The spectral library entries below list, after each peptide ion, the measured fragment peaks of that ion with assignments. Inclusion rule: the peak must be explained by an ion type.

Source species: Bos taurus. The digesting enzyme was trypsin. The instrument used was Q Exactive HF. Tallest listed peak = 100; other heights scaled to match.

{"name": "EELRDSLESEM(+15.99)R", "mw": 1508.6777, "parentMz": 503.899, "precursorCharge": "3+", "peakList": [[175.119,62,"y1"],[258.153,39,"y2-CH4SO"],[322.154,33,"y2"],[356.667,16,"b6-H2O(2+)"],[387.198,32,"y3-CH4SO"],[451.196,38,"y3"],[474.228,56,"y4-CH4SO"],[510.266,18,"b4-H2O"],[538.228,91,"y4"],[603.273,56,"y5-CH4SO"],[626.297,32,"y10(2+)"],[649.261,28,"y5-H2O"],[667.272,51,"y5"],[712.327,100,"b6-H2O"],[825.408,42,"b7-H2O"],[843.418,20,"b7"]]}
Confidence in the match: 99%

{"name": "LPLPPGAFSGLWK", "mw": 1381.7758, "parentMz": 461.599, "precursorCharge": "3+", "peakList": [[120.081,100,"imm F"],[129.102,6,"y1-H2O"],[130.086,3,"y1-NH3"],[147.113,6,"y1"],[159.091,18,"imm W"],[183.150,7,"a2"],[195.114,3,"PP internal"],[211.145,11,"b2"],[252.135,7,"PPG internal"],[258.145,4,"SGL internal"],[323.172,8,"PPGA internal"],[324.228,5,"b3"],[333.193,16,"y2"],[421.280,6,"b4"],[446.277,3,"y3"],[503.298,18,"y4"],[521.282,3,"y10-H2O(2+)"],[530.287,4,"y10(2+)"],[533.308,4,"PLPPGA internal"],[575.354,14,"b6"],[590.329,33,"y5"],[618.398,11,"a7"],[646.391,21,"b7"],[719.391,4,"y6-H2O"],[737.393,5,"y6"],[865.460,4,"y8"],[962.511,3,"y9"]]}
Confidence in the match: 99%